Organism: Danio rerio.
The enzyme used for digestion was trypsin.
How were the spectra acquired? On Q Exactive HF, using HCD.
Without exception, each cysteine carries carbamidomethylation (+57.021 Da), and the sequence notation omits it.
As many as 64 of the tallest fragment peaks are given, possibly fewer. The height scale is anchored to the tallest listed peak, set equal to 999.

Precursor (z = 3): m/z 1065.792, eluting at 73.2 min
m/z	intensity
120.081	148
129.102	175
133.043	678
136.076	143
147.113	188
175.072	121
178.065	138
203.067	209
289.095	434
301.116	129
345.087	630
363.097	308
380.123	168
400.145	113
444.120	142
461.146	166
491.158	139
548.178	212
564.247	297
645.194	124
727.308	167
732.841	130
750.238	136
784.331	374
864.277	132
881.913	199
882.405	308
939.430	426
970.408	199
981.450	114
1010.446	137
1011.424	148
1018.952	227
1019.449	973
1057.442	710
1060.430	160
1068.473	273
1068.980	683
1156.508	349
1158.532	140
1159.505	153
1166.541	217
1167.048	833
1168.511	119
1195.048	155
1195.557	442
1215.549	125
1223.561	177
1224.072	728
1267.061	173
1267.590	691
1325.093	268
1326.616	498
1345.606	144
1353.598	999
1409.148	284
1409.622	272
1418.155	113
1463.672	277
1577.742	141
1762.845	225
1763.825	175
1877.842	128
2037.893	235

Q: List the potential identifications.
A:
  DSCQGDSGGPVVCNGELHGIVSWGYGCAEK [very strong]

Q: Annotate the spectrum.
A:
* 129.10 = y1-H2O
* 133.04 = imm C(cam)
* 136.08 = imm Y
* 147.11 = y1
* 175.07 = a2
* 203.07 = b2
* 289.10 = int. GCA
* 301.12 = int. QGD
* 345.09 = b3-H2O
* 363.10 = b3
* 461.15 = int. CQGD
* 491.16 = b4
* 548.18 = b5
* 564.25 = y5
* 645.19 = b6-H2O
* 727.31 = y6
* 750.24 = b7
* 784.33 = y7
* 864.28 = b9
* 881.91 = y16++
* 970.41 = y8
* 1010.45 = y18-NH3++
* 1011.42 = b20-H2O++
* 1018.95 = y18++
* 1057.44 = y9
* 1068.47 = y19++
* 1068.98 = y19++ iso1
* 1156.51 = y10
* 1166.54 = y21++
* 1195.05 = y22++
* 1223.56 = y23++
* 1326.62 = y12
* 1463.67 = y13

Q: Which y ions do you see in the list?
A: y1, y5, y6, y7, y8, y9, y10, y12, y13, y16, y18, y19, y21, y22 and y23.

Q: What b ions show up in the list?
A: b2, b3, b4, b5, b7 and b9.

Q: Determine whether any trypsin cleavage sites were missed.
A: It has none.